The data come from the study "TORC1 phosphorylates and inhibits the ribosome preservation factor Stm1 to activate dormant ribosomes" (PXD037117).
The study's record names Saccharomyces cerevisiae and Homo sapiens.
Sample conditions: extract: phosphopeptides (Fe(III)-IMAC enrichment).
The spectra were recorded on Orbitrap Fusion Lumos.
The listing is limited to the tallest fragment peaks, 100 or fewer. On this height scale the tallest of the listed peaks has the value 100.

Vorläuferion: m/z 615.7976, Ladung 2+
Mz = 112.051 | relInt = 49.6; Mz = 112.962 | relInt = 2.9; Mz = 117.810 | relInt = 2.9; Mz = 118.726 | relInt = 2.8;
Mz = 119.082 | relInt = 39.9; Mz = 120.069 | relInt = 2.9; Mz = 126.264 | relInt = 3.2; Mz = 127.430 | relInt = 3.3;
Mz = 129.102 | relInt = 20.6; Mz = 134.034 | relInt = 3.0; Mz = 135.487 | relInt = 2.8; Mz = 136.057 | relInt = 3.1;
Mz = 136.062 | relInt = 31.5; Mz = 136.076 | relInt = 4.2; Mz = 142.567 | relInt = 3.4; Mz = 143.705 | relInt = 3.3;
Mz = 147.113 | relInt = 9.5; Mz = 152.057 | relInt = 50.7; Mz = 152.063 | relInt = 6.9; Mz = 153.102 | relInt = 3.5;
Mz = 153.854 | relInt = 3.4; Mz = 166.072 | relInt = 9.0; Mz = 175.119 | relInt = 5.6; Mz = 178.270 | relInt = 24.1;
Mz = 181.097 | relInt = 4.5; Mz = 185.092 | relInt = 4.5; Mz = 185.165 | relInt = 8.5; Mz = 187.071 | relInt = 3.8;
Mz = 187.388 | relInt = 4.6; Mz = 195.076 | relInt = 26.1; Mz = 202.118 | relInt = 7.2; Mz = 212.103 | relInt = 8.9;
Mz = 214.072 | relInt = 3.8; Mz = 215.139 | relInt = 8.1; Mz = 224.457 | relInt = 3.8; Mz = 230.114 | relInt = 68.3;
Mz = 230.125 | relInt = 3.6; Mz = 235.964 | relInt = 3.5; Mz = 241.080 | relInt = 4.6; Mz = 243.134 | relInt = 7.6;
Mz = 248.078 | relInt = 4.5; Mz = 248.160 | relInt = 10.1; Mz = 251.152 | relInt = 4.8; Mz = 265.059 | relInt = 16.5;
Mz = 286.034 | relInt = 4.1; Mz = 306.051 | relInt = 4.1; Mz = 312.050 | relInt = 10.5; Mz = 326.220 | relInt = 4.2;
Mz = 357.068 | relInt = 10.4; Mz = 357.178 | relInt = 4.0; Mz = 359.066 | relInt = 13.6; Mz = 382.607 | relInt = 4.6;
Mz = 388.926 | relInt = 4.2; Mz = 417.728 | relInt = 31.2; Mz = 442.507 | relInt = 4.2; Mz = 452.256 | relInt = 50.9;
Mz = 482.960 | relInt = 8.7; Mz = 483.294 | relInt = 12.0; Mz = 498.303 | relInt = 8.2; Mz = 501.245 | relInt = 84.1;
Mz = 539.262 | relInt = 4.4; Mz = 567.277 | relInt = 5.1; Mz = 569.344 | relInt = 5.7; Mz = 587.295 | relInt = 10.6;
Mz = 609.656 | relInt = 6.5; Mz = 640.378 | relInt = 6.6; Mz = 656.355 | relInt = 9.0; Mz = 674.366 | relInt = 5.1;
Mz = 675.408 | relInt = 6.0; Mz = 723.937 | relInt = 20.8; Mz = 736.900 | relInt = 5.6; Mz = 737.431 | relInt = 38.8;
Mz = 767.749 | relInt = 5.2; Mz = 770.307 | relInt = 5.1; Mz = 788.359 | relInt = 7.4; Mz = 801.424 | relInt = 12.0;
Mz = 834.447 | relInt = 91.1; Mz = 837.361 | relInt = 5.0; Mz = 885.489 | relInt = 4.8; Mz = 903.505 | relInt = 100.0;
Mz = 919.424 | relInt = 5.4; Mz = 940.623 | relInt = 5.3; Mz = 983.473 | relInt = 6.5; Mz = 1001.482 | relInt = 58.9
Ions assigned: y1 (147.11), y2 (248.16), y4 (498.30), y5 (569.34), y6 (640.38), y7 (737.43), y9 (1001.48), y9++ (501.25), b2 (230.11), y1-H2O (129.10), y9-H3PO4 (903.51), y9-H3PO4++ (452.26), b2-H2O (212.10), a2 (202.12)
Proposed peptide: TQPS[+79.9663]PAAHITK [99%]
Theoretical neutral mass: 1229.5806 Da; Bond coverage: 7 of 10